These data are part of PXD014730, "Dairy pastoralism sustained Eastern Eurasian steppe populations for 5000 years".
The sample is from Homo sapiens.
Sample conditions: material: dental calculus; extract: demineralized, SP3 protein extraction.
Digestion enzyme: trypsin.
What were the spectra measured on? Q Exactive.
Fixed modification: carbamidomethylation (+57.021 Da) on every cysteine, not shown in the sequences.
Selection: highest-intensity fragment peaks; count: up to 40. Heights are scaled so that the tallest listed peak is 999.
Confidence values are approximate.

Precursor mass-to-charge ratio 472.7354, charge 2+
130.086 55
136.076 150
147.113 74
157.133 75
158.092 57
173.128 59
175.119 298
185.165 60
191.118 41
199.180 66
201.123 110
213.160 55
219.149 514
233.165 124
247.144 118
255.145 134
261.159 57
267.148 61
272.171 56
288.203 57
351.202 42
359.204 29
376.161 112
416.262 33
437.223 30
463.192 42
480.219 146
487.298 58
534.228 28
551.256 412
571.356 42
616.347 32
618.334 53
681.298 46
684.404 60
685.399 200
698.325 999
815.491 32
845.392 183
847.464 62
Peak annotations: y1 +R = 175.12 | y3 +SW[+31.9898] = 480.22 | y4 +A = 551.26 | y5 +F = 698.33 | y6 +F = 845.39 | b2 +VF = 247.14 | y1-NH3 = 158.09 | y2-NH3 = 376.16 | y3-NH3 = 463.19 | y4-NH3 = 534.23 | y5-NH3 = 681.30 | a2 = 219.15
Top hit: VFFASW[+31.9898]R (prob. 90%)
Elemental formula: C46H61N11O11
Mass error: +1.1 ppm
Matched intensity: 61%
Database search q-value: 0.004
Protein: Myeloperoxidase (MPO, P05164)
Protein positions: 530-536
Taxon: Homo sapiens
Precursor neutral mass: 943.456 Da
Stretches of unproven order: S5-W6